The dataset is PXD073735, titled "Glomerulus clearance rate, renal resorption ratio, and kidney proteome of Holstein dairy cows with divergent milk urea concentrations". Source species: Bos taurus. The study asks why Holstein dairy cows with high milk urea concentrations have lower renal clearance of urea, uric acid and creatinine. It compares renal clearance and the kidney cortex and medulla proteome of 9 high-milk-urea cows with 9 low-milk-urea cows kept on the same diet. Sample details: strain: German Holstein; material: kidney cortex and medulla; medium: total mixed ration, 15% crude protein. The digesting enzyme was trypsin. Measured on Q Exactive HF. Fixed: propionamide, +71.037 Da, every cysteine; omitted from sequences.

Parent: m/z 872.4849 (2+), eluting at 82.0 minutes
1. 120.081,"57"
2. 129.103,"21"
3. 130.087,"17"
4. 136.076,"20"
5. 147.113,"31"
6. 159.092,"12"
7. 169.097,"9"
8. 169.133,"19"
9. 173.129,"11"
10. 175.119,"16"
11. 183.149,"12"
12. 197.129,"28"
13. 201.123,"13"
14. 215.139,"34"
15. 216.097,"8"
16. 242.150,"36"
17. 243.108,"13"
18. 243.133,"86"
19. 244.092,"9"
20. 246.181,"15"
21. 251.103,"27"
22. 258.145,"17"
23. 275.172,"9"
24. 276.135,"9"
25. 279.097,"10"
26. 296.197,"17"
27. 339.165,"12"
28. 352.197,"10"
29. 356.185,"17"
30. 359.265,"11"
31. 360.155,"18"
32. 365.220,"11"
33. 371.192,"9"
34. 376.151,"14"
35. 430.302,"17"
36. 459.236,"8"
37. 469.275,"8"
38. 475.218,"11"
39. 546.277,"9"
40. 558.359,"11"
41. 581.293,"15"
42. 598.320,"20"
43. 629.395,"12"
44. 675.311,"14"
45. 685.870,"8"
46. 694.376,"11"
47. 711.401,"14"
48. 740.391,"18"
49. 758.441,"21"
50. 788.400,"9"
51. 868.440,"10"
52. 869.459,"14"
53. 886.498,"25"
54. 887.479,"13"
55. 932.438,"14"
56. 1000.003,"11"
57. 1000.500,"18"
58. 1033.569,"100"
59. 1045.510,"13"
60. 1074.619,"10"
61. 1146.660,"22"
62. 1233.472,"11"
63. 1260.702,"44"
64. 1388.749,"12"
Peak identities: {"1033.57": "y9", "243.13": "b2", "120.08": "immonium F", "1260.70": "y11", "242.15": "int IQ", "215.14": "a2", "147.11": "y1", "886.50": "y8", "1146.66": "y10", "758.44": "y7", "129.10": "y1-18", "598.32": "b5", "130.09": "y1-17", "430.30": "y4", "581.29": "b5-17", "246.18": "y2", "711.40": "b6", "243.11": "int QN", "1388.75": "y12", "629.40": "y6", "694.38": "b6-17", "558.36": "y5", "359.27": "y3", "371.19": "int EIQ", "276.14": "int FQ", "685.87": "y12-18^2", "469.28": "int IQNI"}
Best match: LEIQNIFQEAQALVK (99%)
Elemental formula: C79H130N20O24
Calculated mass: 1742.9567 Da
Precursor error: -0.8 ppm
Intensity explained: 57%
Cleavages seen: 13 of 14
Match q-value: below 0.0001
Protein match: BAG family molecular chaperone regulator 5 (BAG5, Q2TA08)
Position in protein: 92-106
Protein's organism: Bos taurus
Order not fixed by the main ion series: L1-E2